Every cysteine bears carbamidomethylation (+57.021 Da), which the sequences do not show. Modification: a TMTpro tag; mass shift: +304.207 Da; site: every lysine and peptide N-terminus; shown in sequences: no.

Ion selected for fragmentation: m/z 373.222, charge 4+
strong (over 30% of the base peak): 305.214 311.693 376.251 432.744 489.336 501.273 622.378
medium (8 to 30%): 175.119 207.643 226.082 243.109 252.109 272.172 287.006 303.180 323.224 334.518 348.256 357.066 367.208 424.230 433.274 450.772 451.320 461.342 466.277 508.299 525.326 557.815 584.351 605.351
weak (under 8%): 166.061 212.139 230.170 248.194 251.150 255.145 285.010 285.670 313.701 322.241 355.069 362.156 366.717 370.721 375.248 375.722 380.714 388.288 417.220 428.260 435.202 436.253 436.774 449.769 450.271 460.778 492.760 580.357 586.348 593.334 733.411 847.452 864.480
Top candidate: ALHNQPPRPR
Probability: 99%
Formula: C59[13C]7H109N21[15N]2O16; Matched intensity: 71%; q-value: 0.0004; Protein match: Ubiquitin-like modifier-activating enzyme 1 (Uba1, Q02053); Position in protein: 341-350; Taxon: Mus musculus; Observed mass: 1488.859 Da; Peptide ends: one end was not made by the enzyme
Fragment ions: 175.119 -> y1; 243.109 -> int(NQ); 251.150 -> int(LH); 252.109 -> int(HN); 255.145 -> y2-NH3; 272.172 -> y2; 303.180 -> y5-NH3(2+); 305.214 -> tag ion; 311.693 -> y5(2+); 313.701 -> b3(2+); 334.518 -> y8(3+); 348.256 -> a1; 367.208 -> y6-NH3(2+); 370.721 -> b4(2+); 375.722 -> y6(2+); 376.251 -> b1; 424.230 -> y7-NH3(2+); 432.744 -> y7(2+); 461.342 -> a2; 489.336 -> b2; 492.760 -> y8-NH3(2+); 501.273 -> y8(2+); 508.299 -> y4-NH3; 525.326 -> y4; 557.815 -> y9(2+); 605.351 -> y5-NH3; 622.378 -> y5; 733.411 -> y6-NH3; 847.452 -> y7-NH3; 864.480 -> y7

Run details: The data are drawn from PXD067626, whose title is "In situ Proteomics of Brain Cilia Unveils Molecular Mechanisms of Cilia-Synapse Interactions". Origin (species): Mus musculus. Sample conditions: extract: streptavidin-enriched biotinylated proteins; fraction: fraction 10. The digesting enzyme was trypsin. Spectra were acquired by HCD fragmentation.